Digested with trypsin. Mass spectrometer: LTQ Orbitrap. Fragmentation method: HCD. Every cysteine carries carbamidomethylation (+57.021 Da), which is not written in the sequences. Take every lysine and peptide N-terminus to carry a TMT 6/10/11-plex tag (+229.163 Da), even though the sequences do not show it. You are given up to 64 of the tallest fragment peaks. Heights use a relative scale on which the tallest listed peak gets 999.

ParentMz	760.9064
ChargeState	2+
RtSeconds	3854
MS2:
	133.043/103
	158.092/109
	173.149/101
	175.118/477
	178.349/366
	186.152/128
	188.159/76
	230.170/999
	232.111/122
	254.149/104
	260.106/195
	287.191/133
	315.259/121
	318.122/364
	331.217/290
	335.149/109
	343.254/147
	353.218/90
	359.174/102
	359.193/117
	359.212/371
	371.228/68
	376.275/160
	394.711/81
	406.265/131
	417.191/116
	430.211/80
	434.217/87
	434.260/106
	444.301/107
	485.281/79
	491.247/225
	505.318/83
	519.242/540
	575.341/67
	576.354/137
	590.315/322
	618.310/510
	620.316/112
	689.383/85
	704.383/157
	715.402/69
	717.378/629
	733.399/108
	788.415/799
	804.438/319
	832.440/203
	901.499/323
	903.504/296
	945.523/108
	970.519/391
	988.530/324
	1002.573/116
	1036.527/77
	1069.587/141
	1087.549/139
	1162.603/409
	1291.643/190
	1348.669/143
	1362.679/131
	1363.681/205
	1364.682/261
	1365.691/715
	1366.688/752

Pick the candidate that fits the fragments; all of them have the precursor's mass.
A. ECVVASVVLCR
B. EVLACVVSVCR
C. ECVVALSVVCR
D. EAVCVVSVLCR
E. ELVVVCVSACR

ECVVALSVVCR, listed as C.

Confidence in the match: firm
Annotation: 175.118 y_1 +R, 335.149 y_2 +C, 434.217 y_3 +V, 620.316 y_5 +SV, 733.399 y_6 +L, 804.438 y_7 +A, 903.504 y_8 +V, 1002.573 y_9 +V, 1162.603 y_10 +C, 359.212 b_1 +E, 519.242 b_2 +C, 618.310 b_3 +V, 717.378 b_4 +V, 788.415 b_5 +A, 901.499 b_6 +L, 988.530 b_7 +S, 158.092 y_1-NH3, 318.122 y_2-NH3, 417.191 y_3-NH3, 970.519 b_7-H2O, 1069.587 b_8-H2O, 331.217 a_1, 491.247 a_2, 590.315 a_3, 689.383 a_4, 232.111 internal CV-CO, 260.106 internal CV, 359.174 internal CVV, 371.228 internal VALS, 430.211 internal CVVA, 133.043 imm C(cam), 230.170 cleaved tag